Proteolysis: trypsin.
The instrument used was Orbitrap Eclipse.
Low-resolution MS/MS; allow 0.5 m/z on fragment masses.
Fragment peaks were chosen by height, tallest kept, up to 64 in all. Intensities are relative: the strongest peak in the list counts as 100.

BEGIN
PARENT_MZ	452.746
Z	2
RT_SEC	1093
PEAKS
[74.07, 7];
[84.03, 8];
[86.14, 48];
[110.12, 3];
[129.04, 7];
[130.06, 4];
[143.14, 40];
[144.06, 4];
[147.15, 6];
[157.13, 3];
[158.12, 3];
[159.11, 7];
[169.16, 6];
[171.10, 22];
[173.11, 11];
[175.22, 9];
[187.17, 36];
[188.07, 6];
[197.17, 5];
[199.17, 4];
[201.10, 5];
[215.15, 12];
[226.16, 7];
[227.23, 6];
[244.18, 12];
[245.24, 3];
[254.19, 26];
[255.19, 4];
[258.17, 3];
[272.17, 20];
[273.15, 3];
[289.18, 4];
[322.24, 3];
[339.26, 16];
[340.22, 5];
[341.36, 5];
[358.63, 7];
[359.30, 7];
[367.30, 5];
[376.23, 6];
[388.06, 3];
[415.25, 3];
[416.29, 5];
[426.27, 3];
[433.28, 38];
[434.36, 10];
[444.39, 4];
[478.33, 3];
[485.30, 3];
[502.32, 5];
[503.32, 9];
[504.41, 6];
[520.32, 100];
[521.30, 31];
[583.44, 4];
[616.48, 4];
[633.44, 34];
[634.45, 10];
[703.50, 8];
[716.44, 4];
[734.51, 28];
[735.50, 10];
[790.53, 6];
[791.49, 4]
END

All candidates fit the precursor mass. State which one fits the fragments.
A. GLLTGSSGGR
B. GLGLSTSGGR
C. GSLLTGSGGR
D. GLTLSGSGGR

D = GLTLSGSGGR. Number of matched b and y ions: 8 for A, 9 for B, 6 for C and 11 for D.

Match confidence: almost certain, 99%
Assigned peaks:
| m/z | ion |
|---|---|
| 175.22 | y1 |
| 289.18 | y3 |
| 376.23 | y4 |
| 433.28 | y5 |
| 520.32 | y6 |
| 633.44 | y7 |
| 734.51 | y8 |
| 171.10 | b2 |
| 616.48 | b7 |
| 157.13 | y1-H2O |
| 158.12 | y1-NH3 |
| 215.15 | y2-NH3 |
| 416.29 | y5-NH3 |
| 502.32 | y6-H2O |
| 503.32 | y6-NH3 |
| 716.44 | y8-H2O |
| 254.19 | b3-H2O |
| 367.30 | b4-H2O |
| 143.14 | a2 |
| 244.18 | a3 |
| 272.17 | b3 or y3-NH3 |
| 86.14 | L/I immonium |
| 434.36 | y5 13C |
| 521.30 | y6 13C |
| 634.45 | y7 13C |
| 735.50 | y8 13C |